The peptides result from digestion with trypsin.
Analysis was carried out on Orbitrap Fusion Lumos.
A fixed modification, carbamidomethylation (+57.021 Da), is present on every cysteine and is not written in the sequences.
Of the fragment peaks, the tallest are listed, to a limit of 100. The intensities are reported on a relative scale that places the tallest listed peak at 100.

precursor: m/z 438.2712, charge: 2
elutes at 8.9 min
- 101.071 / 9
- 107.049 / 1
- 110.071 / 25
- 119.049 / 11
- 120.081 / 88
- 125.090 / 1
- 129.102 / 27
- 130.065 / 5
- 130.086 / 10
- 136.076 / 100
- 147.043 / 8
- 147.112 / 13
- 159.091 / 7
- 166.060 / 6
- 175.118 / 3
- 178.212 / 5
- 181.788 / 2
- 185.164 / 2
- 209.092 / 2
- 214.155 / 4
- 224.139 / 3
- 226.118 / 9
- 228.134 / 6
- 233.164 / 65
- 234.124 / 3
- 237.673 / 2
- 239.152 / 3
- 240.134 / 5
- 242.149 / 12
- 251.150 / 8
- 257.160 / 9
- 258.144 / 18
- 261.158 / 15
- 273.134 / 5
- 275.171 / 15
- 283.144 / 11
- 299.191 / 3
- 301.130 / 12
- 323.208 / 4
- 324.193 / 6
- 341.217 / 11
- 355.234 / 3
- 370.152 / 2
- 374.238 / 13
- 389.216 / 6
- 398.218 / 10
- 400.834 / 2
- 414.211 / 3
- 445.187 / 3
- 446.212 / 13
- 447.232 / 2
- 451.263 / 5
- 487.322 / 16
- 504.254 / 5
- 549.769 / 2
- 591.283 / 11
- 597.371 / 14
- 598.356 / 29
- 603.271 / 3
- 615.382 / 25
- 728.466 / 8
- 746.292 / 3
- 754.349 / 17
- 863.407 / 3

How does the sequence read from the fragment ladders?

Precursor m/z 438.2712, charge 2+, neutral mass 874.528 Da.

y series, C-terminal residue first, counted from water plus a proton (19.018):
y1 147.112: +128.094 = K
y2 275.171: +128.059 = Q
y3 374.238: +99.067 = V
y4 487.322: +113.084 = L/I
y5 615.382: +128.060 = Q
y6 728.466: +113.084 = L/I
Last y ion to MH+: 147.07 = F

For the b series, read from the N-terminus and start from a proton (1.007):
b2 261.158: +260.151 = possibly F + L/I (order not shown)
b3 389.216: +128.058 = Q

Record: peptide FIQLVQK, matched; mass 874.528 Da, calculated. These steps cannot tell L from I.

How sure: 0.99
Peak assignments: 147.112: y1 +K; 275.171: y2 +Q; 374.238: y3 +V; 487.322: y4 +L; 615.382: y5 +Q; 728.466: y6 +I; 261.158: b2 +FI; 389.216: b3 +Q; 129.102: y1-18; 130.086: y1-17; 257.160: y2-18; 258.144: y2-17; 598.356: y5-17; 233.164: a2; 214.155: int. IQ-28; 228.134: int. VQ; 242.149: int. IQ; 341.217: int. QLV; 355.234: int. IQL; 101.071: imm. Q; 120.081: imm. F
Probably co-isolated: YFIHYSGWNK, 3+, precursor 438.88. Ions: 447.232: y3; 504.254: y4; 591.283: y5; 754.349: y6